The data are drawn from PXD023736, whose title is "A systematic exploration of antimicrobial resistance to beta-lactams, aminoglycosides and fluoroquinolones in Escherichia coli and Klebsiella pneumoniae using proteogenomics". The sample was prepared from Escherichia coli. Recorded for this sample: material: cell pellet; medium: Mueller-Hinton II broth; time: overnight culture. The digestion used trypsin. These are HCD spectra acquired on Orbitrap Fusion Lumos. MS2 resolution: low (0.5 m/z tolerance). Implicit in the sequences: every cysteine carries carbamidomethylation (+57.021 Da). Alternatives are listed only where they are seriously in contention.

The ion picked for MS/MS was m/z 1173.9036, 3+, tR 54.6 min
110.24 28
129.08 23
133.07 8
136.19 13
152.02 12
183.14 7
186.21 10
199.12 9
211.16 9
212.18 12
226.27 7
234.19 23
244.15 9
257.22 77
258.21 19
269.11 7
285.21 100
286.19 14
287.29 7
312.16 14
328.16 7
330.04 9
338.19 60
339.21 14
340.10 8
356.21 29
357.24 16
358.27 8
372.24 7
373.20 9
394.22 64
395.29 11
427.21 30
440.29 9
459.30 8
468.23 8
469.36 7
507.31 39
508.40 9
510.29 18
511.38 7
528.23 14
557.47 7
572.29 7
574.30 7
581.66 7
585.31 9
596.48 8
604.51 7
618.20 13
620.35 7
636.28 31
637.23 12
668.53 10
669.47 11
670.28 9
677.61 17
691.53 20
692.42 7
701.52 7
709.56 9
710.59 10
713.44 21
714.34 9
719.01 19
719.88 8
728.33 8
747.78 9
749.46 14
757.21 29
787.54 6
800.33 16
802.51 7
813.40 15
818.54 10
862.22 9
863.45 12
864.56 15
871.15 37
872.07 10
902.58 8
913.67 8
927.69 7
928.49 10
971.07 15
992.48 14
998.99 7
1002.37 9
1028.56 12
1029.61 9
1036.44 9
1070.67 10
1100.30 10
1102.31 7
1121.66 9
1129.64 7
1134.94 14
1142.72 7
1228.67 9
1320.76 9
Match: HFAATGKPLFSSHMIDLSEESLQENIEICSK via the M+1 peak
Match probability: 0.90
PTMs: only the fixed ones; Theoretical neutral mass: 3517.6858 Da; Cleavages seen: 20 of 30; Protein's organism: Escherichia coli; Observed mass: 3518.689 Da (M+1 peak)
Identified fragments: 234.19 y2; 394.22 y3; 507.31 y4; 636.28 y5; 749.46 y6; 863.45 y7; 992.48 y8; 1320.76 y11; 285.21 b2; 356.21 b3; 427.21 b4; 528.23 b5; 585.31 b6; 713.44 b7; 1070.67 b10; 691.53 b13²⁺; 813.40 b15²⁺; 871.15 b16²⁺; 927.69 b17²⁺; 971.07 b18²⁺; 1100.30 b20²⁺; 338.19 b3-H2O; 510.29 b5-H2O; 257.22 a2; 328.16 a3; 395.29 y3 M+1; 508.40 y4 M+1; 511.38 b5-H2O M+1; 637.23 y5 M+1; 714.34 b7 M+1